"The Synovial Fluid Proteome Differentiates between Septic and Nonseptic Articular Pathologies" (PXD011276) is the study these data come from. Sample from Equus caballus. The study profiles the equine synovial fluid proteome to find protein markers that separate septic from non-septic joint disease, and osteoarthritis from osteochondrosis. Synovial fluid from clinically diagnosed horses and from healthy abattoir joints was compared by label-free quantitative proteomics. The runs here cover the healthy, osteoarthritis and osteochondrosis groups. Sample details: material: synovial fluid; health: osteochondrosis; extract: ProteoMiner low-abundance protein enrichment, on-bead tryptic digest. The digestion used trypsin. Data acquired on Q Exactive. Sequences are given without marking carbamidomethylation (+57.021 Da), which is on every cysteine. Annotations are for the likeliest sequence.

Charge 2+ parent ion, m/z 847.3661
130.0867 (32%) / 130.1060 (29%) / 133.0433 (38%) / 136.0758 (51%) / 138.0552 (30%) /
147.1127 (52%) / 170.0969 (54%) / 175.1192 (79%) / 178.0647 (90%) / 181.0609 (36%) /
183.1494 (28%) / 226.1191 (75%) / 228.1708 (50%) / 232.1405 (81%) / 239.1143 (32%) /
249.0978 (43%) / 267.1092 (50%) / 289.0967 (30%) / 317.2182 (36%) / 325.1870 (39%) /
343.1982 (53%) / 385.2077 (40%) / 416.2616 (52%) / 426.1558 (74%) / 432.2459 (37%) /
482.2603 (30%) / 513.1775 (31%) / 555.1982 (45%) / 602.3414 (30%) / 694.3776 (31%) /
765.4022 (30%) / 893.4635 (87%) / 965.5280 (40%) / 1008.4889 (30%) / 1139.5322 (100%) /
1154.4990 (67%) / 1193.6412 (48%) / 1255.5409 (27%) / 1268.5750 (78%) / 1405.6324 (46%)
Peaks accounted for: 175.12 (y1 +R); 232.14 (y2 +G); 416.26 (y4 +AI); 602.34 (y5 +W); 765.40 (y6 +Y); 893.46 (y7 +Q); 1008.49 (y8 +D); 1139.53 (y9 +M); 1268.58 (y10 +E); 1405.63 (y11 +H); 289.10 (b2 +CQ); 426.16 (b3 +H); 555.20 (b4 +E); 133.04 (a1); 239.11 (internal HE-CO); 249.10 (internal HE-H2O); 267.11 (internal HE); 513.18 (internal HEMD); 136.08 (immonium Y)
Candidate: CQHEMDQYWAIGR
Confidence: 99%
Elemental formula: C72H104N22O22S2
Explained intensity: 52%
Backbone bonds with an ion: 10 of 12
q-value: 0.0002
Taxon: Equus caballus
Measured neutral mass: 1692.718 Da
Order not fixed by the main ion series: C1-Q2, A10-I11